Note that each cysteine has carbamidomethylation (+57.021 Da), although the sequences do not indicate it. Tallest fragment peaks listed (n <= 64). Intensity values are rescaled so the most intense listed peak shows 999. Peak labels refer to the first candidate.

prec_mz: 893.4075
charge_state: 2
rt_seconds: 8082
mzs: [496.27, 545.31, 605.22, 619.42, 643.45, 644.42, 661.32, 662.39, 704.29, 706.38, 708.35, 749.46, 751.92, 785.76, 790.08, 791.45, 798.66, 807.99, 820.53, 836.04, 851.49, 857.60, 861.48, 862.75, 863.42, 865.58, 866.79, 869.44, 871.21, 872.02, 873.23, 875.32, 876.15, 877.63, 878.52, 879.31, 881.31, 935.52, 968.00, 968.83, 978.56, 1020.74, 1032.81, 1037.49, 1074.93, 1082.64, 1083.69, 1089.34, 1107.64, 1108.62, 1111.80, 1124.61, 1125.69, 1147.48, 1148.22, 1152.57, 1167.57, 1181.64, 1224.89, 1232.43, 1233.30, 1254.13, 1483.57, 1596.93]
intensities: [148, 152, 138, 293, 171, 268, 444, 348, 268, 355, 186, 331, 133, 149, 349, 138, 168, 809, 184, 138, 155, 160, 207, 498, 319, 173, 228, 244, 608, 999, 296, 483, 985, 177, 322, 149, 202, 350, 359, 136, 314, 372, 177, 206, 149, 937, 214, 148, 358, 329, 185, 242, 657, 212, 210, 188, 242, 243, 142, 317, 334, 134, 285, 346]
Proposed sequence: unassigned
Observed mass: 1784.800 Da

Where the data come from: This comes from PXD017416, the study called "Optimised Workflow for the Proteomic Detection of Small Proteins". The sample under study is from Bacillus subtilis subsp. subtilis str. 168. Sample details: strain: 168 trp+; material: cells; extract: Lys-C digest; method: LTQ Orbitrap Elite, CID. The fragmentation method was CID. Fragment tolerance: 0.5 m/z.